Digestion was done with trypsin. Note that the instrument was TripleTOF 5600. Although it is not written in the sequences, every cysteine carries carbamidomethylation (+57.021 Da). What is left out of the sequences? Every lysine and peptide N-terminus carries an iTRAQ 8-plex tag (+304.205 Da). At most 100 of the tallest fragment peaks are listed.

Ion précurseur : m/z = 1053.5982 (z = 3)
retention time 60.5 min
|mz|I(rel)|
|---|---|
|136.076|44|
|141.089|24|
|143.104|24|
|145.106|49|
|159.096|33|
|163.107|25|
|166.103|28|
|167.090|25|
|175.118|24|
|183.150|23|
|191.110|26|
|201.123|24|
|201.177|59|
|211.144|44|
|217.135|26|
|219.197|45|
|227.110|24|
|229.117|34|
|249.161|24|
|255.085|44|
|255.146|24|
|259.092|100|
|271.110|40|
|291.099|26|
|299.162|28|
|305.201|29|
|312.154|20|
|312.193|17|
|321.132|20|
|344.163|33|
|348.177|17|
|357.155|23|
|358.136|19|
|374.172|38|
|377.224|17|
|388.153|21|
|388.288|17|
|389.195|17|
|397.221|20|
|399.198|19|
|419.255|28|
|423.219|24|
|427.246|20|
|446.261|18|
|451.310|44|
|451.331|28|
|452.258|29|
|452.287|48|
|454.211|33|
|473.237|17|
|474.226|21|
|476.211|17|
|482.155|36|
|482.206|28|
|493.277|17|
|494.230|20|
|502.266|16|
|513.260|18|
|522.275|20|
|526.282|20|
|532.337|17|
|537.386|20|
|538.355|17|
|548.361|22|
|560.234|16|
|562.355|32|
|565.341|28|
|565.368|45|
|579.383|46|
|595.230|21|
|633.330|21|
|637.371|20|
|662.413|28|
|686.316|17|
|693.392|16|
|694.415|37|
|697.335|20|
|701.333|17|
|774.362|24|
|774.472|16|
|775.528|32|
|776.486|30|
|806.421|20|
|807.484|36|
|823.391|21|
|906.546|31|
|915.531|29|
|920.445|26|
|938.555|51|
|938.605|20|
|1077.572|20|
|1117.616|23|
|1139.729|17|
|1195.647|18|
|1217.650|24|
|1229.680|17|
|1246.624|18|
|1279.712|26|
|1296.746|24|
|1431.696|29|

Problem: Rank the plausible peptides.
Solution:
  FLPIYLSTGILQNDPFEVLDQK (prob. 0.99)

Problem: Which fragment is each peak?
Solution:
- 451.310: y1+ +K
- 579.383: y2+ +Q
- 694.415: y3+ +D
- 807.484: y4+ +L
- 906.546: y5+ +V
- 1279.712: y8+ +PFE
- 452.287: b1+ +F
- 565.368: b2+ +L
- 662.413: b3+ +P
- 938.555: b5+ +IY
- 1296.746: b9+
- 562.355: y2-NH3+
- 136.076: Y immonium

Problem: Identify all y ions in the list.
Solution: y1, y2, y3, y4, y5 and y8.